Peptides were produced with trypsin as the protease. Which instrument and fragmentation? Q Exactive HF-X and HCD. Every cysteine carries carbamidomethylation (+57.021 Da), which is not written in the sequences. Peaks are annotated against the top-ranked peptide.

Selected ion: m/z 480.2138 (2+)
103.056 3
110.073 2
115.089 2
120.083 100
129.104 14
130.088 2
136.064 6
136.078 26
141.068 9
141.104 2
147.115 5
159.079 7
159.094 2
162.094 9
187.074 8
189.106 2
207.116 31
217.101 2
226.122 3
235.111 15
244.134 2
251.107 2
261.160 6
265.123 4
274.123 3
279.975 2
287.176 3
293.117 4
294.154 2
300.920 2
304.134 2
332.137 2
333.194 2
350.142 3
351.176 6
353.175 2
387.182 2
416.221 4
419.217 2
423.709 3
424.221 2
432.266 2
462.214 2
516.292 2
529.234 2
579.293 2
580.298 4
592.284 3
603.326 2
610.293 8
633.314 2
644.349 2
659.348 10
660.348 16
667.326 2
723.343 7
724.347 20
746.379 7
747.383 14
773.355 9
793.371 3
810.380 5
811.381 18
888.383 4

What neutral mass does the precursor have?
Neutral mass: 958.413 Da; formula: (m/z − 1.00728) × 2.

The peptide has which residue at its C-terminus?
K (lysine).

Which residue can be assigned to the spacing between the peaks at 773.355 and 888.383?
A gap of 115.028 fits aspartate (D), residue mass 115.027.

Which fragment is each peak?
129.10 is y1-H2O; 130.09 is y1-NH3; 136.08 is Y immonium; 147.12 is y1; 159.08 is a2; 187.07 is b2; 244.13 is y2-NH3; 261.16 is y2; 350.14 is b3; 387.18 is y6 2+; 424.22 is y3; 592.28 is y5-H2O; 610.29 is y5; 773.36 is y6; 888.38 is y7

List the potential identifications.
{"ADYEGYNK": 0.90}

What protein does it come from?
CDP-glycerol--glycerophosphate glycerophosphotransferase (CNY62_01040, A0A1D2LZD3, Brochothrix thermosphacta), residues 351 to 358 (not unique: other genes encoding it, 1).

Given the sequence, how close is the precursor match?
m/z (calc) = 480.2089; error = +10.2 ppm.

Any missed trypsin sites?
None were missed.